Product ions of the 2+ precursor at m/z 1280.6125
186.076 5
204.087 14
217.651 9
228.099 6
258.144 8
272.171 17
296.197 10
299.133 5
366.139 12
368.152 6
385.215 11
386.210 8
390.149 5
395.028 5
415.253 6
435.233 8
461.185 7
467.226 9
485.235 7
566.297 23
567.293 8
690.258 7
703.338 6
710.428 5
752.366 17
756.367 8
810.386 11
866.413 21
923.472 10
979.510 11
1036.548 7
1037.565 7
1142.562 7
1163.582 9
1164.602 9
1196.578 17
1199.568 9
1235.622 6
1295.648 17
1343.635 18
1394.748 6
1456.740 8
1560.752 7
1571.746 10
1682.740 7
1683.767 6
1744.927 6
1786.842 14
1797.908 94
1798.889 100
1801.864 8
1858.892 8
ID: VTITC[Carbamidomethyl]QASQDISNYLNWYQQK
Chance of being right: 99%
Modified residues: carbamidomethylation on C5; Mass error: +1.6 ppm; Explained intensity: 28%; Protein: Immunoglobulin kappa variable 1-33 (IGKV1-33, P01594); Organism: Homo sapiens; Neutral mass: 2559.210 Da; Residues the ladder does not order: V1-T4, C5-Q6, S8-Q9, S12-N13, Y18-K21
Fragment ions:
566.297 y4
752.366 y5
866.413 y6
979.510 y7
1142.562 y8
1343.635 y10
1456.740 y11
1571.746 y12
1786.842 y14
415.253 b4
703.338 b6
258.144 y2-NH3
386.210 y3-NH3
296.197 b3-H2O
756.367 b7-H2O
1199.568 b11-H2O

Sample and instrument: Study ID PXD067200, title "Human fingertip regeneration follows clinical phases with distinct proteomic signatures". organism=Homo sapiens. Sample details: material: wound fluid; clinical group: fingertip amputation wound; treatment: silicone finger cap. Proteins were subjected to digestion with trypsin. Instrument | Q Exactive HF.